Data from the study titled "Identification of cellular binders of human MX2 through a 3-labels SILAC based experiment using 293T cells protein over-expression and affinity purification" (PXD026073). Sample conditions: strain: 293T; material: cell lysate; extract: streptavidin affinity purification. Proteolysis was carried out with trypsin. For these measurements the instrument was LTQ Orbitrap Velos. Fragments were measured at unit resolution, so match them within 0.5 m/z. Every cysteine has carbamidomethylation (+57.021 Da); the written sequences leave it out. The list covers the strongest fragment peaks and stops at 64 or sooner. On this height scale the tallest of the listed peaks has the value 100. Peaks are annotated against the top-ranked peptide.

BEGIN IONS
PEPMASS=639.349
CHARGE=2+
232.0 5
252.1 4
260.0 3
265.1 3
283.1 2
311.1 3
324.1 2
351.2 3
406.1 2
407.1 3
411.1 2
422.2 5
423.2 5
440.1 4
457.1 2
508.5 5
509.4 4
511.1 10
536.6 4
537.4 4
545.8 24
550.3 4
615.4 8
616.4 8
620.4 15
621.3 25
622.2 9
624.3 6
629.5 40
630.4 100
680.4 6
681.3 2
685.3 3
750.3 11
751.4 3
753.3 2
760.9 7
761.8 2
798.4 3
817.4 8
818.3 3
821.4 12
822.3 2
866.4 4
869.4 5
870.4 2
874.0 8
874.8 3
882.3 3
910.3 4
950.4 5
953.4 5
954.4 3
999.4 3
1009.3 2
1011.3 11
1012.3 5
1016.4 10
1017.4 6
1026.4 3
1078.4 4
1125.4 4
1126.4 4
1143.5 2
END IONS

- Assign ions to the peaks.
  252.1 → y2
351.2 → y3
422.2 → y4
550.3 → y5
750.3 → y7
821.4 → y8
950.4 → y9
1078.4 → y11
457.1 → b5
1026.4 → b11
620.4 → y6-NH3
311.1 → b4-NH3
440.1 → b5-NH3
624.3 → b7-NH3
910.3 → b10-NH3
1009.3 → b11-NH3
511.1 → b6-NH3 or y10++
630.4 → prec-H2O++
751.4 → y7 M+1
822.3 → y8 M+1

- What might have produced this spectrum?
  QAGAEALSQAVAR[Label:13C(6)]
Chance of being right: 99%

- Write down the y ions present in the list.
  y2, y3, y4, y5, y7, y8, y9 and y11.

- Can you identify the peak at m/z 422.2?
  The peak at m/z 422.2 is the ion y4, which here means the last 4 residues (AVAR), charge 1+.

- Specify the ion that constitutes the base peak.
  Assignment for m/z 630.4: prec-H2O++, i.e. the whole peptide after loss of water.

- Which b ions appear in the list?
  b5 and b11.